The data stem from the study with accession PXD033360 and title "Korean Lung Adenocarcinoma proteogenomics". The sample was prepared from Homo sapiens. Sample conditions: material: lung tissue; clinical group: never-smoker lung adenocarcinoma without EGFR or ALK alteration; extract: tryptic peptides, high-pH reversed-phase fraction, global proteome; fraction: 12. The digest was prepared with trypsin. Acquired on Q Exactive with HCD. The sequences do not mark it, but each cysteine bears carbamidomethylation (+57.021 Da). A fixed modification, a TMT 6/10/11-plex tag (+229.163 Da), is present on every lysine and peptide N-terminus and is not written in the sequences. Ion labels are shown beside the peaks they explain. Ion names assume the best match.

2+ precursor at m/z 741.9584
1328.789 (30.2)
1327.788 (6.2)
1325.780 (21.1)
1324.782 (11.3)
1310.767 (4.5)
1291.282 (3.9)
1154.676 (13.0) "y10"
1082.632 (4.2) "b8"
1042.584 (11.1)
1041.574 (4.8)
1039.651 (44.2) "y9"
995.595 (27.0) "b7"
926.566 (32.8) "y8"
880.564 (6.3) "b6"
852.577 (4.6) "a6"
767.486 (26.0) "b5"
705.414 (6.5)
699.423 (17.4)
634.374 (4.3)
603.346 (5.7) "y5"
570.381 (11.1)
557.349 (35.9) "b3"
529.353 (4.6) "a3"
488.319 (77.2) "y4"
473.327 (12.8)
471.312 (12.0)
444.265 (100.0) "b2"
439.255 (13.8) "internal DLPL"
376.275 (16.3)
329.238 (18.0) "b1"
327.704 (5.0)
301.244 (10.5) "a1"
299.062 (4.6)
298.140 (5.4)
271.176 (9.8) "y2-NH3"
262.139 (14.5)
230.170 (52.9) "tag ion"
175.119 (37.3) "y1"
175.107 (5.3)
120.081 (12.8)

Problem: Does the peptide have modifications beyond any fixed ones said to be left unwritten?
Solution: No reportable modification.

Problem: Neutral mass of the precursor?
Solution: 1481.902 Da = 2 × (m/z − 1.00728).

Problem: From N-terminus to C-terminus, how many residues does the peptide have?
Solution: Residue count: 11.

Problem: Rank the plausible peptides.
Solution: VDLPLIDSLIR (confidence 0.99)

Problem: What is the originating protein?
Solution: Protein SAAL1 (SAAL1, Q96ER3), residues 348 to 358.

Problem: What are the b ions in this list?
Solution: b1, b2, b3, b5, b6, b7 and b8.

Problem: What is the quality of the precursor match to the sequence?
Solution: The error is +0.2 ppm, given a calculated m/z of 741.9583.